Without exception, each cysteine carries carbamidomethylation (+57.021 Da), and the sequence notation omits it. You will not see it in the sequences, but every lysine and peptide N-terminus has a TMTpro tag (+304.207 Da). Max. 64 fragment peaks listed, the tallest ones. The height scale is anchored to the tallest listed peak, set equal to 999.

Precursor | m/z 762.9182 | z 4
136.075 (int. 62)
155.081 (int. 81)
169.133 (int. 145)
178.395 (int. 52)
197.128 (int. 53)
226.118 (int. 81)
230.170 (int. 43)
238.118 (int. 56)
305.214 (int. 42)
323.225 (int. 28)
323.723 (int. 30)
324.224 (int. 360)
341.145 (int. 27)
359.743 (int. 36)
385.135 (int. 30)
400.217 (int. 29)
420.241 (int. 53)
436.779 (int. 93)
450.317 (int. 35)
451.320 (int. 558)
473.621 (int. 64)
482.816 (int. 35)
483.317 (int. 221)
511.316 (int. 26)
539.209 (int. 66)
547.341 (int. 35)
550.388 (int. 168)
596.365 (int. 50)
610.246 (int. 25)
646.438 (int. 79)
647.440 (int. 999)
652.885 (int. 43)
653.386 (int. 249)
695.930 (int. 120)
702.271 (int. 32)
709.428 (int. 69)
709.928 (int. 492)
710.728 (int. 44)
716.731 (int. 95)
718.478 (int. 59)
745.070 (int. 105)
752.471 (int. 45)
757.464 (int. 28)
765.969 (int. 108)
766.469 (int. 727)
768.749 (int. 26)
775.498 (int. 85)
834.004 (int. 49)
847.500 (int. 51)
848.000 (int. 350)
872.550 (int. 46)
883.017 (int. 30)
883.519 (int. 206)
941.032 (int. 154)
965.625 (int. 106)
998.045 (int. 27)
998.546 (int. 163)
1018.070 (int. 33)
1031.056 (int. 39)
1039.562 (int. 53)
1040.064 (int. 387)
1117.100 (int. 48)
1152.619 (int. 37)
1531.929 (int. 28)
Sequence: DLKPENILYADDT(ph)PGAPVK (near certain, 99%)
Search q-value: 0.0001 | Observed mass: 3047.644 Da
Annotation:
| m/z | ion |
|---|---|
| 136.075 | imm. Y |
| 155.081 | int(PG) |
| 169.133 | int(PV-CO) |
| 197.128 | int(PV) |
| 226.118 | int(PGA) |
| 305.214 | tag ion |
| 324.224 | y3²⁺ |
| 341.145 | int(PEN) |
| 359.743 | y4²⁺ |
| 420.241 | b1 |
| 436.779 | y6²⁺ |
| 451.320 | y1 |
| 483.317 | b3²⁺ |
| 550.388 | y2 |
| 596.365 | b5²⁺ |
| 647.440 | y3 |
| 653.386 | b6²⁺ |
| 709.928 | b7²⁺ |
| 718.478 | y4 |
| 757.464 | b8-H2O²⁺ |
| 766.469 | b8²⁺ |
| 775.498 | y5 |
| 848.000 | b9²⁺ |
| 872.550 | y6 |
| 883.519 | b10²⁺ |
| 941.032 | b11²⁺ |
| 965.625 | b3 |
| 998.546 | b12²⁺ |
| 1040.064 | b13-H3PO4²⁺ |
| 1117.100 | b15-H3PO4²⁺ |
| 1152.619 | b16-H3PO4²⁺ |
| 1531.929 | b8 |

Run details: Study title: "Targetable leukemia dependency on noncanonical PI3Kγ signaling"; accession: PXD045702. Sample source (organism): Homo sapiens. Sample details: extract: phosphopeptide enrichment (Fe-NTA). Proteins were cut into peptides with trypsin. The measurements used Orbitrap Fusion Lumos as the mass spectrometer and HCD for fragmentation.